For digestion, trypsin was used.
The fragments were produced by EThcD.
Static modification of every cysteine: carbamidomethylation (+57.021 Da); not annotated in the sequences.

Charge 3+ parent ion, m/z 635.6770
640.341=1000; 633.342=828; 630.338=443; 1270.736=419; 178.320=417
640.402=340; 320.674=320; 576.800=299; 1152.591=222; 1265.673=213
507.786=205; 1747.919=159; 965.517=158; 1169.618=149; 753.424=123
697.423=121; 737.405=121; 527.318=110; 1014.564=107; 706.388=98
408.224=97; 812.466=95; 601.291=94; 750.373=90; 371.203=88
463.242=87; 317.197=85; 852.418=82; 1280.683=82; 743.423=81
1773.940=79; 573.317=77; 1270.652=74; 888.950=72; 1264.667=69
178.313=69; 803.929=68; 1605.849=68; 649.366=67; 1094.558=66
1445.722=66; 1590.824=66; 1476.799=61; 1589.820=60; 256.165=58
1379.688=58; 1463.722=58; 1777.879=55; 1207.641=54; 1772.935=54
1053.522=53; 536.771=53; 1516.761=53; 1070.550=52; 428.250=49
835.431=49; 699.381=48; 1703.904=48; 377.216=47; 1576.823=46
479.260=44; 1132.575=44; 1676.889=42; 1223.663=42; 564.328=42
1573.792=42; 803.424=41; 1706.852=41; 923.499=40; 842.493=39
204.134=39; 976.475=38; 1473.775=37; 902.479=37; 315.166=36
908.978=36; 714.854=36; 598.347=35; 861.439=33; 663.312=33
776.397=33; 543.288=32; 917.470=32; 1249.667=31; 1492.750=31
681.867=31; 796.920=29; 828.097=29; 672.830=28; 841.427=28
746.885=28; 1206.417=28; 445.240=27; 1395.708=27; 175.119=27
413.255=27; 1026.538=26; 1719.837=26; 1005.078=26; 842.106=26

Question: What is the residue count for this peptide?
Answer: The peptide has 17 residues.

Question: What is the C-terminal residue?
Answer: Arginine (R)

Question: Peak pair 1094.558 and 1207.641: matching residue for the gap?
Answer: The peaks are 113.083 apart, matching leucine or isoleucine (L/I) with residue mass 113.084.

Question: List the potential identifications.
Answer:
1) WLLPDGIEEVLPPEAAR 0.99

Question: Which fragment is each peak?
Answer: 175.119 y1 | 543.288 y5 | 640.341 y6 | 320.674 y6(2+) | 753.424 y7 | 377.216 y7(2+) | 1223.663 y11 | 1280.683 y12 | 1395.708 y13 | 1492.750 y14 | 746.885 y14(2+) | 1605.849 y15 | 803.424 y15(2+) | 737.405 z7 | 965.517 z9 | 1094.558 z10 | 1207.641 z11 | 1264.667 z12 | 1379.688 z13 | 1589.820 z15 | 413.255 b3 | 1053.522 b9 | 1152.591 b10 | 1265.673 b11 | 699.381 c6 | 812.466 c7 | 1070.550 c9 | 1169.618 c10 | 1476.799 c13 | 1676.889 c15 | 1747.919 c16 | 1590.824 z15+H | 803.929 y15(2+) 13C

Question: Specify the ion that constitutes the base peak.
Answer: The ion y6 gives the peak at m/z 640.341; it corresponds to the last 6 residues (PPEAAR), charge 1+.

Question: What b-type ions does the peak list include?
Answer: b3, b9, b10 and b11.

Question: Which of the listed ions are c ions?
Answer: c6, c7, c9, c10, c13, c15 and c16.

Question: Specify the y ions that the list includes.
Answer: y1, y5, y6, y7, y11, y12, y13, y14 and y15.